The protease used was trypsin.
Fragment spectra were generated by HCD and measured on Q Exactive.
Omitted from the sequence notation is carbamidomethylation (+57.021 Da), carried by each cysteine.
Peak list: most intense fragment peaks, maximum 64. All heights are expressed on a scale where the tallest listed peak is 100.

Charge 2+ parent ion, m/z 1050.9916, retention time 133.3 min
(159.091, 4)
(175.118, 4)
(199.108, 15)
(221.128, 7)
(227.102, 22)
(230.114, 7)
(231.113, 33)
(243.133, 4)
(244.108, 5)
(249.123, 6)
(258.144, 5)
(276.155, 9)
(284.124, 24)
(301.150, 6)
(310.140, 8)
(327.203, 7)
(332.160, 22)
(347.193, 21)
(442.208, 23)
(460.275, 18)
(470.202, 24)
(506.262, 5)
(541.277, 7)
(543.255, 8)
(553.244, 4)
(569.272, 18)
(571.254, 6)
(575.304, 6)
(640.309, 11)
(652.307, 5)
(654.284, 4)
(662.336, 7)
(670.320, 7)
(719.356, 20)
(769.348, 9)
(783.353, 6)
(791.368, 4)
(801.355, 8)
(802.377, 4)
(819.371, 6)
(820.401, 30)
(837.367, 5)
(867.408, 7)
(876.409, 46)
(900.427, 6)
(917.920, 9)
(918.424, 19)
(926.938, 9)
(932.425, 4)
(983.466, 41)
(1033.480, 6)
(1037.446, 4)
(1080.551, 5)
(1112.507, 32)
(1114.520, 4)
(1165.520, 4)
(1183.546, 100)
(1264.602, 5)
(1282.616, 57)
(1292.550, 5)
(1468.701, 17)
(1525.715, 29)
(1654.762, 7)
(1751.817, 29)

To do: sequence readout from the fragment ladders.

The uncharged mass of the precursor at m/z 1050.9916 (2+) is 2099.969 Da.

y ladder from the C-terminus, baseline water + proton = 19.018:
y2 276.155: +257.137 = tentatively E + K, or R + T, order unknown
y3 347.193: +71.038 = A
y4 460.275: +113.082 = L/I
y5 575.304: +115.029 = D
y6 662.336: +87.032 = S
y7 719.356: +57.020 = G
y8 820.401: +101.045 = T
y9 983.466: +163.065 = Y
y10 1112.507: +129.041 = E
y11 1183.546: +71.039 = A
y12 1282.616: +99.070 = V
y13 1468.701: +186.085 = W
y14 1525.715: +57.014 = G
y15 1654.762: +129.047 = E
y16 1751.817: +97.055 = P
The gap from the last y ion to the whole peptide (MH+) is 349.16, which corresponds to tentatively W + Y, order unknown

b series, N-terminal residue first, counted from a proton (1.007):
b2 249.123: +248.116 = tentatively F + T, order unknown
b ion 819.371: +570.248 = an unread stretch
b ion 918.424: +99.053 = V

From b 249.123, y 1751.817 and the neutral mass: 101.04 = T

Partial sequence: {248.116}TPEGWVAEYTGSDLA{257.137}. Mass does not tell L from I, so L stands for either.

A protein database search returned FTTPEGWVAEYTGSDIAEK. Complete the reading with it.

248.116: FT, 248.116 by calculation
257.137: EK, 257.138 by calculation
Peptide mass: 2099.969 Da (calculated).

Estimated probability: 99%
Peaks accounted for:
m/z 159.09: imm. W
m/z 199.11: TP internal
m/z 221.13: a2
m/z 227.10: PE internal
m/z 231.11: b2-H2O
m/z 244.11: GW internal
m/z 249.12: b2
m/z 258.14: y2-H2O
m/z 276.16: y2
m/z 284.12: PEG internal
m/z 332.16: b3-H2O
m/z 347.19: y3
m/z 460.28: y4
m/z 470.20: PEGW internal
m/z 569.27: PEGWV internal
m/z 575.30: y5
m/z 640.31: PEGWVA internal
m/z 662.34: y6
m/z 719.36: y7
m/z 791.37: a7
m/z 801.36: b7-H2O
m/z 819.37: b7
m/z 820.40: y8
m/z 867.41: y16-H2O(2+)
m/z 876.41: y16(2+)
m/z 900.43: b8-H2O
m/z 917.92: y17-H2O(2+)
m/z 918.42: b8
m/z 926.94: y17(2+)
m/z 983.47: y9
m/z 1112.51: y10
m/z 1183.55: y11
m/z 1264.60: y12-H2O
m/z 1282.62: y12
m/z 1468.70: y13
m/z 1525.72: y14
m/z 1654.76: y15
m/z 1751.82: y16